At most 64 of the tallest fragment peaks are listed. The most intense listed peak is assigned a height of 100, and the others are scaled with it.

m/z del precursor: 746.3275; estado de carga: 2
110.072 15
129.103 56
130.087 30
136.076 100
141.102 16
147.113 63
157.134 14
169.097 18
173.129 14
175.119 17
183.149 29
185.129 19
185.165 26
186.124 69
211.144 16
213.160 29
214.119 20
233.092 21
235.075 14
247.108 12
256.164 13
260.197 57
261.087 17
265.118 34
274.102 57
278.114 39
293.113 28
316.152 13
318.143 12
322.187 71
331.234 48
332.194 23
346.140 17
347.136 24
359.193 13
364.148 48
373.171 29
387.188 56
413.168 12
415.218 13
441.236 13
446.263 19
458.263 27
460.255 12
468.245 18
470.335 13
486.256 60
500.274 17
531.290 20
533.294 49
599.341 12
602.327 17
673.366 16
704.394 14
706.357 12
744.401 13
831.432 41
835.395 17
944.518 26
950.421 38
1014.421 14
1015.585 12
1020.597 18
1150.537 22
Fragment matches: {"175.119": "y(1) +R", "322.187": "y(2) +F", "1014.421": "y(8)", "278.114": "b(2) +YN", "835.395": "y(7)-CH4SO", "950.421": "y(8)-CH4SO", "1150.537": "y(10)-CH4SO", "261.087": "b(2)-NH3", "347.136": "b(3)-H2O", "136.076": "immonium Y"}
Peptide: YNSIDEM(ox)VSDFR
ID confidence: 90%
Modified residues: oxidation on M7 | Molecular formula: C63H94N16O24S | Mass error: +3.8 ppm | Explained intensity: 21% | Cleavages seen: 4 of 11 | Order not fixed by the main ion series: Y1-N2, S3-I4, D5-D10

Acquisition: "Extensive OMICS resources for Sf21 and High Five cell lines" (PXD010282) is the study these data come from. Species listed for the study: Spodoptera frugiperda and Trichoplusia ni. Conditions of this sample: strain: Sf21; material: cells; extract: tryptic peptides, high pH reversed-phase prefractionated; method: MaxQuant Andromeda peak list, HCD FTMS. Proteolysis: trypsin. Fragment m/z values are singly charged equivalents where a charge could be assigned, and as recorded otherwise.